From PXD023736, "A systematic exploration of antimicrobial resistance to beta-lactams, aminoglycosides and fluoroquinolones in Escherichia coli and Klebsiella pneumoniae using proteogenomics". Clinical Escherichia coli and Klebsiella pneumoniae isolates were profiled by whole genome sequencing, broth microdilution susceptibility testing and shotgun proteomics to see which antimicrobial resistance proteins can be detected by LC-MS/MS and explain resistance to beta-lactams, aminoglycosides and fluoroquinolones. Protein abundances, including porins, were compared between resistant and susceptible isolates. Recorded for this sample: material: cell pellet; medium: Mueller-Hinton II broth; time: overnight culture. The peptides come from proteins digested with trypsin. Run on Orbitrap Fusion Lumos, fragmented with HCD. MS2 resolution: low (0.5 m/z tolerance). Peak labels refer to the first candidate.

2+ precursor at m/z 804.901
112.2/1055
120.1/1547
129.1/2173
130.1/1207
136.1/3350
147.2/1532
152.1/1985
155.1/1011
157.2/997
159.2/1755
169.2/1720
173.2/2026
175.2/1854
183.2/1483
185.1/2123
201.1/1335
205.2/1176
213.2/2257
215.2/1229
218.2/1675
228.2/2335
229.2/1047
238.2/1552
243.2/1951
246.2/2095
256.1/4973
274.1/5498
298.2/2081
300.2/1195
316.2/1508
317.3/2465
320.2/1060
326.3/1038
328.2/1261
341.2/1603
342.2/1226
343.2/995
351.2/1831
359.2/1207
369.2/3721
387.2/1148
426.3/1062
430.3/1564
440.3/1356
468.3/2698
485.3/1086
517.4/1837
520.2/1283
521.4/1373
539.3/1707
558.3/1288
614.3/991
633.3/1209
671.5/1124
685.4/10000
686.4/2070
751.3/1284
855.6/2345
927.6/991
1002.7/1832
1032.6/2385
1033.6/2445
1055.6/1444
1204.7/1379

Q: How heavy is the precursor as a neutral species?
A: 1607.787 Da, from (m/z − 1.00728) × 2.

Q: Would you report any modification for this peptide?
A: The answer is no.

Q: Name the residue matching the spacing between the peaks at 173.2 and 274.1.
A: The gap is 100.9, which matches threonine (T), residue mass 101.0.

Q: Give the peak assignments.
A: y_1+ at 147.2, y_2+ at 218.2, y_3+ at 317.3, y_4+ at 430.3, y_5+ at 517.4, y_7+ at 685.4, y_9+ at 855.6, y_10+ at 1002.7, y_12+ at 1204.7, b_2+ at 173.2, b_3+ at 274.1, y_1-H2O+ at 129.1, y_2-NH3+ at 201.1, y_3-NH3+ at 300.2, b_2-H2O+ at 155.1, b_3-H2O+ at 256.1, b_4-H2O+ at 387.2, a_3+ at 246.2, F immonium at 120.1, y_7+ M+1 at 686.4

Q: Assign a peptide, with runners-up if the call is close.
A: DGTMSDFGIPASIVAK
Certainty: 99%
Other contenders: -

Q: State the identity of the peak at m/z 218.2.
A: It is y_2+ at m/z 218.2: the last 2 residues (AK), charge 1+.